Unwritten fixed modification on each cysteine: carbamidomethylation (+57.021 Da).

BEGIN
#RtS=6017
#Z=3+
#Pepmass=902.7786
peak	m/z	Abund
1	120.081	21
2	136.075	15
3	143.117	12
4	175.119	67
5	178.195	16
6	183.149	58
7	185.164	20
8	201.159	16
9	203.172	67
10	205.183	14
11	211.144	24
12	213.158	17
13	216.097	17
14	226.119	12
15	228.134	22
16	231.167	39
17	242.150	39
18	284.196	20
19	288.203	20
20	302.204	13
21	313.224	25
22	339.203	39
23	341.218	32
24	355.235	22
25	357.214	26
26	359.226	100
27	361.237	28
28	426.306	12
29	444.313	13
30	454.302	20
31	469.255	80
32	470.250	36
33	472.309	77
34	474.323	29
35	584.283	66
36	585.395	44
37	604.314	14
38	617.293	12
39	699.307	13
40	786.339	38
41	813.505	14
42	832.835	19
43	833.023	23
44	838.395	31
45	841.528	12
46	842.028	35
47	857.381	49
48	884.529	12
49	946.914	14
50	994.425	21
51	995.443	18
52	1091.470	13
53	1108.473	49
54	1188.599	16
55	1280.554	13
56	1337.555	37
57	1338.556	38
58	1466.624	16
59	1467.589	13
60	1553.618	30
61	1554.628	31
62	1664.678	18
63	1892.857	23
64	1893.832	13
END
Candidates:
1) (+32.06)-TVAGIIVEPIQSEGGDNHASDDFFR, very likely
Monoisotopic mass: 2705.3235 Da
Precursor error: -3.5 ppm
Bond coverage: 12 of 24
Protein: 4-aminobutyrate aminotransferase, mitochondrial (Abat, P61922)
Position in protein: 286-310
Protein's organism: Mus musculus
Measured neutral mass: 2705.314 Da
Peak assignments:
120.081  immonium F
175.119  y1
205.183  a2
228.134  internal-VAG
242.150  internal-AGI
284.196  internal-GII
339.203  internal-PIQ
341.218  internal-VAGI
355.235  internal-AGII
361.237  b4
469.255  y3
474.323  b5
584.283  y4
699.307  y5
786.339  y6
832.835  y15-17^2
857.381  y7
994.425  y8
1108.473  y9
1337.555  y12
1338.556  y12 iso1
1553.618  y14
1554.628  y14 iso1
1664.678  y15-17

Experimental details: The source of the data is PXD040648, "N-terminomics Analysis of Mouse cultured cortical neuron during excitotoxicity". The sample was sourced from Mus musculus. Experimental condition: strain: C57BL/6; material: primary cortical neurons (embryonic, 7 days in vitro); medium: neurobasal medium with B27; extract: N-terminal peptide enrichment (TAILS); fraction: fraction 1. Cleaved with trypsin. Instrument: LTQ Orbitrap; fragmentation: HCD.